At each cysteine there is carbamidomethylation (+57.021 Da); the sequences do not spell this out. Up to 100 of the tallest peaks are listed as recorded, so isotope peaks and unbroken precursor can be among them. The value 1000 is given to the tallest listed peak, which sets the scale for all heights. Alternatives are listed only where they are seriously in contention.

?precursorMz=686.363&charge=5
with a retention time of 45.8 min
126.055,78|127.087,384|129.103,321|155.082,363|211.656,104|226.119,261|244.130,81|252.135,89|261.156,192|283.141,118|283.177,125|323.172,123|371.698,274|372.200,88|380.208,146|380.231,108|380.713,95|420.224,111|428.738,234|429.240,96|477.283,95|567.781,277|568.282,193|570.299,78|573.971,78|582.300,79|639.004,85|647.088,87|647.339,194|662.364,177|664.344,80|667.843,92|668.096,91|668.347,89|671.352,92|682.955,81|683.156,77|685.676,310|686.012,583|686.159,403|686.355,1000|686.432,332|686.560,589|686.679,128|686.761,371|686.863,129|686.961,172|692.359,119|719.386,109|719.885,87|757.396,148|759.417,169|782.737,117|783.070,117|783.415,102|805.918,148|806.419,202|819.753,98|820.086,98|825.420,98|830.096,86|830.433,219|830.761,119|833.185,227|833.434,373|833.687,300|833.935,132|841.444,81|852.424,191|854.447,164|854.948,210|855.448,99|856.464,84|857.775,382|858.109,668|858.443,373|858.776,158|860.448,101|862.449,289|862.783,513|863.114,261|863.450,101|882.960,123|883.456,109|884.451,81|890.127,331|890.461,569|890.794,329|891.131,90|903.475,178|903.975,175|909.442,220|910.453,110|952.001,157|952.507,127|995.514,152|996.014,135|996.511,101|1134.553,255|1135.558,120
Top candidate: PPGKPQGPPPQGGNKPQGPPPPGKPQGPPPQGDNK as its M+1 isotope
Chance of being right: 90%
Competing matches: none close
Modifications: none
Elemental formula: C152H236N46O45
Source protein: Basic salivary proline-rich protein 2 (PRB2, P02812)
Precursor neutral mass: 3426.779 Da (M+1 peak)
Order not fixed by the main ion series: Q6-G7, G12-K15, P16-Q17, P21-K24, P25-Q26, P28-D33, N34-K35
Annotation: 127.087 int PG-CO, 129.103 y1-H2O, 155.082 int PG, 226.119 int PQ, 244.130 y2-NH3, 252.135 b3, 261.156 y2, 283.141 int PQG, 283.177 int PGK, 323.172 b7-NH3++, 371.698 b8-NH3++, 372.200 b8-NH3++ isotope, 380.208 b8++, 380.231 b4, 380.713 b8++ isotope, 420.224 b9-NH3++, 428.738 b9++, 429.240 b9++ isotope, 477.283 b5, 567.781 y11++, 568.282 y11++ isotope, 573.971 b18+++, 582.300 int PQGGNK, 647.339 y33^5, 662.364 b7, 686.159 precursor^5, 686.355 precursor^5 isotope, 686.560 precursor^5 2nd isotope, 686.761 precursor^5 3rd isotope, 719.386 b15++, 719.885 b15++ isotope, 757.396 y15++, 759.417 b8, 782.737 y24+++, 783.070 y24+++ isotope, 805.918 y16++, 806.419 y16++ isotope, 825.420 y25+++, 852.424 y8, 854.447 y17++, 854.948 y17++ isotope, 855.448 y17++ 2nd isotope, 856.464 b9, 857.775 y26+++, 858.109 y26+++ isotope, 858.443 y26+++ 2nd isotope, 858.776 y26+++ 3rd isotope, 860.448 b18++, 882.960 y18++, 883.456 y18++ isotope, 890.127 y27+++, 890.461 y27+++ isotope, 890.794 y27+++ 2nd isotope, 891.131 y27+++ 3rd isotope, 909.442 y9, 910.453 y9 isotope, 995.514 y20++, 996.014 y20++ isotope, 996.511 y20++ 2nd isotope, 1134.553 y11, 1135.558 y11 isotope

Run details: Taxonomy: Homo sapiens. The sample: material: stimulated saliva; extract: LysC and trypsin digest; method: nano-LC C18 reversed phase, Q Exactive HF, top12 DDA HCD. Precursors were fragmented using HCD.